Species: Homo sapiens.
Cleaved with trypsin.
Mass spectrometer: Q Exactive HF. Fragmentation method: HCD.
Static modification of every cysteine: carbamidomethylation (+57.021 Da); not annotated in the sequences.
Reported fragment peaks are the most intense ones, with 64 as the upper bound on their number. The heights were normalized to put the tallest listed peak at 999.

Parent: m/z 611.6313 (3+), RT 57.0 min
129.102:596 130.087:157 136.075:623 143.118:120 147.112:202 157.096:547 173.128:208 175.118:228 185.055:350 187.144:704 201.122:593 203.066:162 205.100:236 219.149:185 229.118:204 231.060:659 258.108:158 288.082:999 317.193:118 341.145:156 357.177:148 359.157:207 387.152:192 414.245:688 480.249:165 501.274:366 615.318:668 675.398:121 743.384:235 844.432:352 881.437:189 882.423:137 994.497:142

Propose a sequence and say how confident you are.
DDGVFVQEVTQNSPAAR [very high]

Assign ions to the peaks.
288.082: b3; 414.245: y4; 615.318: y6; 231.060: b2; 129.102: GV-28 internal; 201.122: VT internal; 157.096: GV internal; 501.274: y5; 844.432: y8; 743.384: y7; 175.118: y1; 173.128: VT-28 internal; 359.157: a4; 229.118: EV internal; 387.152: b4; 203.066: a2; 258.108: QE internal; 357.177: VQE internal; 317.193: y3

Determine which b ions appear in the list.
b2, b3 and b4.